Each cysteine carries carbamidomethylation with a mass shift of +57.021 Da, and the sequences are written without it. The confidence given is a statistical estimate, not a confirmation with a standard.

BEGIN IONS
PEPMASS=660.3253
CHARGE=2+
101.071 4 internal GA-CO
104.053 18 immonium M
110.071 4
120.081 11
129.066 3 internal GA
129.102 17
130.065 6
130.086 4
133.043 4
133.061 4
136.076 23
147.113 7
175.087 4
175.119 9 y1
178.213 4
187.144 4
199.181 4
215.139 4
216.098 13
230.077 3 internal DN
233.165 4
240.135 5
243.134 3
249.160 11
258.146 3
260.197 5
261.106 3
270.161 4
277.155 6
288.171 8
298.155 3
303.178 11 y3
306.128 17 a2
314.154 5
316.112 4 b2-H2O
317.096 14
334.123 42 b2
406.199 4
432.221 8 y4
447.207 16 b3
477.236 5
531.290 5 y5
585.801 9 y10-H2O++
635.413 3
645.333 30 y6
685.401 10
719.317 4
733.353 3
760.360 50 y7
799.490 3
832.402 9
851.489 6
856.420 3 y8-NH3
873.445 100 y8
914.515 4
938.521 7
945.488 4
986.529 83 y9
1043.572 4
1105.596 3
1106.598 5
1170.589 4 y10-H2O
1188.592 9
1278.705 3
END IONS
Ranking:
1) MW[Oxidation]ILDNVEGAR: 85%
2) M[Oxidation]WILDNVEGAR: 15%
Observed mass: 1318.636 Da; Order taken from the database: M1-W2, G9-A10

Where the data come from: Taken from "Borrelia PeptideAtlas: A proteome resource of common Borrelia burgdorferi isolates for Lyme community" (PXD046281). The biological source of the sample is Borreliella burgdorferi. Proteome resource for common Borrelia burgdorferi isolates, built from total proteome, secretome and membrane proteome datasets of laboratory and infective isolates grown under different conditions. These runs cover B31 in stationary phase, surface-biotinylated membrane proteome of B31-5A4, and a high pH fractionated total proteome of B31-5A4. The sample: run type: fraction series; strain: B31-5A4; extract: total proteome, high pH reversed-phase fractionation; fraction: fraction 3.